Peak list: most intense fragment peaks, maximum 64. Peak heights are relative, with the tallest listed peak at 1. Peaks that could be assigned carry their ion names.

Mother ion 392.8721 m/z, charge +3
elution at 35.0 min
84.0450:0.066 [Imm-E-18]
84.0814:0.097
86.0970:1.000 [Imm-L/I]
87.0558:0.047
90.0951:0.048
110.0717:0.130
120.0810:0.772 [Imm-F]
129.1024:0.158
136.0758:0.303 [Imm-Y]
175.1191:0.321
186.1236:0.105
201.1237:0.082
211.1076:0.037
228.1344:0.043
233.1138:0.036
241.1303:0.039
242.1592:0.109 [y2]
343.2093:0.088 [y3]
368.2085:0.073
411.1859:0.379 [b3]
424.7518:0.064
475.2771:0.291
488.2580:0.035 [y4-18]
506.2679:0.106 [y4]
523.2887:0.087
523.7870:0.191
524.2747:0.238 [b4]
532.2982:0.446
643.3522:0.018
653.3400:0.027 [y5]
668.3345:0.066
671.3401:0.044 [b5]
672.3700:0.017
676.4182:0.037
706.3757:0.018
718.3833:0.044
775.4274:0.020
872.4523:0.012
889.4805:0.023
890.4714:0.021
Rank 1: R(+10.01)EDIFYTSK(+8.01)
How sure: confident
Modified residues: a heavy SILAC label on R1 and a heavy SILAC label on K9 | Molecular formula: C40[13C]12H79N7[15N]6O17 | Monoisotopic mass: 1175.5942 Da | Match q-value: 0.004

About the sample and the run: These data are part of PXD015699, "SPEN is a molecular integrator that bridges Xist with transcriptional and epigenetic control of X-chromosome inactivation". Sample species: Mus musculus. Experimental condition: material: nuclear extract; extract: GFP-trap immunoprecipitate. The proteins underwent trypsin digestion. Spectra were recorded on Q Exactive HF-X using HCD fragmentation.